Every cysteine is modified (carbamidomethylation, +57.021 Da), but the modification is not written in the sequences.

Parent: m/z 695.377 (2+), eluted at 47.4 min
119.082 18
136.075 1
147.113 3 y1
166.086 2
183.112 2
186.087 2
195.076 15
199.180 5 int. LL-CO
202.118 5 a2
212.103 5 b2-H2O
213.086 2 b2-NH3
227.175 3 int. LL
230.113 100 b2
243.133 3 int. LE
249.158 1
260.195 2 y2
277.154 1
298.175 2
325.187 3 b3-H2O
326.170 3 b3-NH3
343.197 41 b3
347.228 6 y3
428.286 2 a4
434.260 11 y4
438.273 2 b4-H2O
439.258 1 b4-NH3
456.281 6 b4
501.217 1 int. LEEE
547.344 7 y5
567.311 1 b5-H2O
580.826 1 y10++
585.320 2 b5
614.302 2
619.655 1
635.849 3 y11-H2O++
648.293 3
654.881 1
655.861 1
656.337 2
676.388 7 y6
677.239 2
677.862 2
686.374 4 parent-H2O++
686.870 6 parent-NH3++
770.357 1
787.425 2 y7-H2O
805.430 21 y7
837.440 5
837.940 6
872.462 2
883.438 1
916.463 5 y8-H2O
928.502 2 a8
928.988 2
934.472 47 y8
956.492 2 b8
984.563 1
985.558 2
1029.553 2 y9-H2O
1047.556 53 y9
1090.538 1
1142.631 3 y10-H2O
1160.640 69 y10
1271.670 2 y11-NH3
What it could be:
1. TQLLEEELSSLK, probability 0.99
Mods: none | Monoisotopic mass: 1388.7399 Da | Order taken from the database: T1-Q2

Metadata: Sample details: run type: standard. MS/MS fragmentation: HCD. The sample consists of synthetic peptides.